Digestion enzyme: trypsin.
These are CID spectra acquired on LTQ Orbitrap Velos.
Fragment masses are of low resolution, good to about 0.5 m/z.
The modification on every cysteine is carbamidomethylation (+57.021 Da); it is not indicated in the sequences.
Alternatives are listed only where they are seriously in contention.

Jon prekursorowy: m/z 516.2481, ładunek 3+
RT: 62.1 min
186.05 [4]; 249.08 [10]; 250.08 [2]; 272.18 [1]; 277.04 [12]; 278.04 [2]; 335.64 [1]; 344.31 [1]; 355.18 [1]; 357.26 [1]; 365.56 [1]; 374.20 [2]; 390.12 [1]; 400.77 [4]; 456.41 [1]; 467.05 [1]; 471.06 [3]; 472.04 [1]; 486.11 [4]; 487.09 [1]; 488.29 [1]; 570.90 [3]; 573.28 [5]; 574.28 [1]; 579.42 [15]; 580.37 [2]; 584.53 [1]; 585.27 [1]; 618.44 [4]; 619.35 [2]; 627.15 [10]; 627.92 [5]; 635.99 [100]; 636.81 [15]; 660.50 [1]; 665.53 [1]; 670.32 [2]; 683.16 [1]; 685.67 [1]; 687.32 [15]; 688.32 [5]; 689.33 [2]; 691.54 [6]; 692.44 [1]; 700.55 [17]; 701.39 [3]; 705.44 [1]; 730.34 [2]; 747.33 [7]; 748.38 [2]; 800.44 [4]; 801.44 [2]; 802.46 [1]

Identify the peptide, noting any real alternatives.
- FELNNELNSMHAK	confident, 99%

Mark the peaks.
635.99 y11^2
700.55 y12^2
687.32 y6
579.42 y10^2
277.04 b2
627.15 y11-18^2 or y11-17^2
249.08 a2
747.33 b6
573.28 y5
688.32 y6 isotope
800.44 y7
618.44 b5
400.77 y7^2
801.44 y7 isotope
748.38 b6 isotope
619.35 b5 isotope
574.28 y5 isotope

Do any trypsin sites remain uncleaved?
No.

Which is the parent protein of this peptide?
Oligopeptide transport system permease protein (oppB, Q601N3, Mesomycoplasma hyopneumoniae), residues 252 to 264.

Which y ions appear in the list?
y5, y6, y7, y10, y11 and y12.